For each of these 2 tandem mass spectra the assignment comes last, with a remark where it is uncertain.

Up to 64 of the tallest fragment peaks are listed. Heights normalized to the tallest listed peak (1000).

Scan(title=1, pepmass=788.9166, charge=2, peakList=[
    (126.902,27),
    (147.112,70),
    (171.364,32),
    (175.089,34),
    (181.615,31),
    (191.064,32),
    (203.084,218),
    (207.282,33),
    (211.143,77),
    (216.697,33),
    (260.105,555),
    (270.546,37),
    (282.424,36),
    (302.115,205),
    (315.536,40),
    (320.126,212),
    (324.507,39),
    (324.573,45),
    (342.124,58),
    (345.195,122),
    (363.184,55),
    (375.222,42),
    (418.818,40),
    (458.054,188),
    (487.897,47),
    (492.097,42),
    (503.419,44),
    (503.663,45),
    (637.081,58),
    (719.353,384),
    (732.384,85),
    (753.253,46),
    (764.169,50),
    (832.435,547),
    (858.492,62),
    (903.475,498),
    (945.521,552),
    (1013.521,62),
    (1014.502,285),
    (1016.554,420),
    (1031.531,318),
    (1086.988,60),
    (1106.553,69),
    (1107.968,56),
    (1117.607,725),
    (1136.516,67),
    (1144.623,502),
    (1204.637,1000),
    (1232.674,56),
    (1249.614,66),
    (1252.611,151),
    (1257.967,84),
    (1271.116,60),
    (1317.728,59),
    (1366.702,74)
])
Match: MAGLSTASAVEAILDK
Reliability: 99%
Mods: none | Explained intensity: 42% | Bonds covered: 9 of 15 | Neutral mass: 1575.819 Da | Order not shown by the fragments: M1-A2, A9-I13, L14-D15
Annotation:
147.11,y1
175.09,a2
203.08,b2
260.11,b3
375.22,y3
858.49,y8
945.52,y9
1016.55,y10
1117.61,y11
1204.64,y12
1317.73,y13
Apparently also in the isolation window: TSMLLQALGVAESEK, charge 2, m/z 788.92; its peaks: b3 320.13, y3 363.18, y7 719.35, y8 832.44, y9 903.48, y10 1031.53, y11 1144.62

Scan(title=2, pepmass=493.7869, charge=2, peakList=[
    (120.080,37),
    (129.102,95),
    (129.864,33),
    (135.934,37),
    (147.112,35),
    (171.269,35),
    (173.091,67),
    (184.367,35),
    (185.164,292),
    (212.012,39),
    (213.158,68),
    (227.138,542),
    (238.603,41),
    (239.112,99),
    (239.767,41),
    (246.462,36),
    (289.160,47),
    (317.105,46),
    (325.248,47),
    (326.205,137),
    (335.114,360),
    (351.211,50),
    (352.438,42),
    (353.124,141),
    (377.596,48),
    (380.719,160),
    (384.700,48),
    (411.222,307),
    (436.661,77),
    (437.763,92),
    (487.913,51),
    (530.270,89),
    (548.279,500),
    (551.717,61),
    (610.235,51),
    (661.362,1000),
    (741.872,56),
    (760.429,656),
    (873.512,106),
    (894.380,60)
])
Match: (+42.01)-ALVLHTYK
Reliability: 50%
Other possibilities: (+42.01)-ALVIHTYK, probability 50%
Mass alone cannot separate the I and L versions.
Neutral mass: 985.559 Da
Annotation (first sequence):
129.10,y1-H2O
147.11,y1
185.16,int LV-CO
213.16,int LV
227.14,b2
239.11,int HT
326.21,b3
380.72,y6^2
411.22,y3
530.27,y4-H2O
548.28,y4
661.36,y5
760.43,y6
873.51,y7

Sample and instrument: The sample material stems from Arabidopsis thaliana. Co-immunoprecipitation with anti-YFP beads coupled to shotgun proteomics was used to identify proteins bound to the plastid protein MKIP1 in Arabidopsis lines expressing MKIP1-YFP, with untransformed wild-type (Col-0) plants as controls. Three independent experiments with multiple replicate plants were analysed separately. Digest: trypsin. Instrument | Q Exactive. Note that fragments of known charge are reported as if singly charged.